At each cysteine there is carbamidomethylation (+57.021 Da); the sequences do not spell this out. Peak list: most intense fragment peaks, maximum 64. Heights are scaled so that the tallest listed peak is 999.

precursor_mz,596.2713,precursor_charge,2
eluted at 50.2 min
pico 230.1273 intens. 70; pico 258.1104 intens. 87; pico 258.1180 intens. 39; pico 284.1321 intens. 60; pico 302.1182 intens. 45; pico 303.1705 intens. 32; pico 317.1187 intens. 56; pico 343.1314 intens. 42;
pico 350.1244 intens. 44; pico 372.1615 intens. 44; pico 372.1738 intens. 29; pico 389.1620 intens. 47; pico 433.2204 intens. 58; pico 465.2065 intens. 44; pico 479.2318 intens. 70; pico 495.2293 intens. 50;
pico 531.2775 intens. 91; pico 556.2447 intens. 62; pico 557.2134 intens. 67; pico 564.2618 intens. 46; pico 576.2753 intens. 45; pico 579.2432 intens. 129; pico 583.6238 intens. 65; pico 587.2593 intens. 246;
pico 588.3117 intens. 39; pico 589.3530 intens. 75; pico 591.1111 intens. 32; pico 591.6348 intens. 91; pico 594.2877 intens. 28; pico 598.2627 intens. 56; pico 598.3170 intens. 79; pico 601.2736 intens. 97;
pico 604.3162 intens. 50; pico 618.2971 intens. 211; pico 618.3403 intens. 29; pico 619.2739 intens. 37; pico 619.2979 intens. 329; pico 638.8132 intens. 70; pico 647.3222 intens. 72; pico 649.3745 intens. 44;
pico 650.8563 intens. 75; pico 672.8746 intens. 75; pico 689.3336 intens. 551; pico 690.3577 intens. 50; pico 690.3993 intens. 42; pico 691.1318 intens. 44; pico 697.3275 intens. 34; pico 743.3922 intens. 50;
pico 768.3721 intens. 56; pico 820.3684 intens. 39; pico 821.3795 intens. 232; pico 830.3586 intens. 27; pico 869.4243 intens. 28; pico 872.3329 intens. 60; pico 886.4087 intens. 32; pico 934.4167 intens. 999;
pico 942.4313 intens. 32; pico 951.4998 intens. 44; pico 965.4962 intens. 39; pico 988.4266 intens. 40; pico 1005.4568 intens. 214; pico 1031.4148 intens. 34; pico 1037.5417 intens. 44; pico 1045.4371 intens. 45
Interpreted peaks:
618.2971,y4
689.3336,y5 +A
820.3684,y6 +M
934.4167,y7 +N
1005.4568,y8 +A
372.1615,b3 +WAN
601.2736,y4-NH3
988.4266,y8-NH3
557.2134,b5-NH3
872.3329,b7-NH3
230.1273,a2
587.2593,parent-H2O^2
389.1620,internal MAW
ID: WANMAWEQR - 99%
Elemental formula: C53H74N16O14S | Precursor error: -0.9 ppm | Share of listed intensity explained: 46% | Protein match: L-glutamate gamma-semialdehyde dehydrogenase (SAMN05444388_101152, A0A1M5FX64) | Protein's organism: Flavobacterium johnsoniae | Precursor neutral mass: 1190.528 Da | Residues whose order the peaks leave open: W6-R9

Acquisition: In terms of species, the sample is from Flavobacterium johnsoniae. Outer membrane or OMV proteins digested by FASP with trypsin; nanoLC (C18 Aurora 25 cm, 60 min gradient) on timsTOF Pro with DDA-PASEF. Conditions of this sample: medium: CYE medium. The peptides come from proteins digested with trypsin. Analysis was carried out on timsTOF Pro.